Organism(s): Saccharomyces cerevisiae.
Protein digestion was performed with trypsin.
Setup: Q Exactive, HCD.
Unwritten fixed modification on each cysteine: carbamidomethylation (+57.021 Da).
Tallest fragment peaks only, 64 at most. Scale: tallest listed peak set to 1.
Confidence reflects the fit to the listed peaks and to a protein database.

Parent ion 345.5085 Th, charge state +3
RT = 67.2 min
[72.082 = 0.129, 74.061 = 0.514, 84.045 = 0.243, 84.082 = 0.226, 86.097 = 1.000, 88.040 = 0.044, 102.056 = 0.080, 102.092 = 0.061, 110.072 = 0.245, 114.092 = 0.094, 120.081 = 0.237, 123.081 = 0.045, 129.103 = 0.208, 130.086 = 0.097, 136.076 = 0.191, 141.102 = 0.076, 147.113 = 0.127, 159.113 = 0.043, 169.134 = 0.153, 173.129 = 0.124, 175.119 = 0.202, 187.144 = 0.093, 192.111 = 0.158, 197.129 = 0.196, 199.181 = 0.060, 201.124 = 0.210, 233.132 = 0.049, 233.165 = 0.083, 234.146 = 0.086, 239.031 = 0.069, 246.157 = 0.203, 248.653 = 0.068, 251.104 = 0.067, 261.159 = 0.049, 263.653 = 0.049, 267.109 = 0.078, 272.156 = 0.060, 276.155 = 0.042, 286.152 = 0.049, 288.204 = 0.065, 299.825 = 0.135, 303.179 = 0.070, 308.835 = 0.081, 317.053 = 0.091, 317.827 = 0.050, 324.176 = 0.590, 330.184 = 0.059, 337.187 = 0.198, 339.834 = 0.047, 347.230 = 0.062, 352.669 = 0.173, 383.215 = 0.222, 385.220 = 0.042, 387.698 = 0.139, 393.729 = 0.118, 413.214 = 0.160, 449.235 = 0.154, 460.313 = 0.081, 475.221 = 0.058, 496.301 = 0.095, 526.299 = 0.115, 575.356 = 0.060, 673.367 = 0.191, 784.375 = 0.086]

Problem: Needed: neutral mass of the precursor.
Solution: The value is 1033.504 Da, the product of (m/z − 1.00728) and 3.

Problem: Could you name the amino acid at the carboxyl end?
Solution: R, that is, arginine.

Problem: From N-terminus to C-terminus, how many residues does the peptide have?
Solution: 8 residues in total.

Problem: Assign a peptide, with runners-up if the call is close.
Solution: {"M[+15.9949]IDYLHAR": "99%"}

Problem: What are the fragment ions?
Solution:
86.097,L/I immonium
324.176,precursor-CH4SO+++
110.072,H immonium
383.215,y3+
246.157,y2+
175.119,y1+
197.129,b2-CH4SO+
136.076,Y immonium
192.111,y3++
387.698,y6++
496.301,y4+
248.653,y4++
330.184,y5++
475.221,b4-CH4SO+
233.132,a2+
339.834,precursor-NH3+++
88.040,D immonium

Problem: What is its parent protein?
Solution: CTP synthase 1 (URA7, P28274), residues 260 to 267.

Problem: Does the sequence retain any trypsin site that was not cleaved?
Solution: Missed sites: 0.

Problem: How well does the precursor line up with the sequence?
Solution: The expected m/z is 345.5078, making the error +2.1 ppm.

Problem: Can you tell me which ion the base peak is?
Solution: mz=86.097; ion=L/I immonium; description=the immonium ion of leucine or isoleucine